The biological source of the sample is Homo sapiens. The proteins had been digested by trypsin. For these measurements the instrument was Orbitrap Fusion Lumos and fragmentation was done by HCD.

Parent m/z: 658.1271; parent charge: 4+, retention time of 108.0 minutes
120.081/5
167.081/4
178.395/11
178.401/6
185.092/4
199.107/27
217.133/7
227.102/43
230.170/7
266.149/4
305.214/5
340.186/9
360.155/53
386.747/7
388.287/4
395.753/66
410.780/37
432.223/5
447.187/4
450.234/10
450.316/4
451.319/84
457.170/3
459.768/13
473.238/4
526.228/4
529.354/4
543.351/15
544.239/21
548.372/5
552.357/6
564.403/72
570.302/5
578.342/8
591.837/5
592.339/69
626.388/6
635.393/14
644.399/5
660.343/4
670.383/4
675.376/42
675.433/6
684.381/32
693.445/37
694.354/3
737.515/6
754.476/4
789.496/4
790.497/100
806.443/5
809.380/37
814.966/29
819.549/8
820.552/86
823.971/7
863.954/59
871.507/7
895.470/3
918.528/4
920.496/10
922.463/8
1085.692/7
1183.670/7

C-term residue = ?
Lysine, written K.

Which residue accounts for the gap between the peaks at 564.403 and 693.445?
Spacing 129.042 -> glutamate (E), residue mass 129.043.

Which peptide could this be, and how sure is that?
(tmtpro)-K(tmtpro)T(ph)PPAPSPFDLPELK(tmtpro)
Assignment confidence: 99%

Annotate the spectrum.
790.497 → y4
820.552 → b2-H3PO4
451.319 → y1
564.403 → y2
592.339 → b5^2
395.753 → y4^2
863.954 → b10^2
360.155 → PFD internal
227.102 → PE internal
693.445 → y3
410.780 → b2-H3PO4^2
684.381 → b7^2
814.966 → b10-H3PO4^2
199.107 → PE-CO internal
544.239 → PSPFD internal
543.351 → b5-H3PO4^2
635.393 → b7-H3PO4^2
459.768 → b2^2
920.496 → b11^2
450.234 → PPAPS internal
340.186 → LPE internal
386.747 → y4-H2O^2
1085.692 → b5-H3PO4
871.507 → b11-H3PO4^2
1183.670 → b5
675.433 → y3-H2O
737.515 → b1
806.443 → b9^2
120.081 → F immonium
305.214 → intact tag
473.238 → PFDL internal
266.149 → PPA internal
447.187 → SPFD internal
918.528 → b2
185.092 → PS internal
167.081 → PS-H2O internal

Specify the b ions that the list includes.
b1, b2, b5, b7, b9, b10 and b11.

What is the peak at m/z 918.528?
m/z 918.528 represents b2, namely the first 2 residues (KT), charge 1+.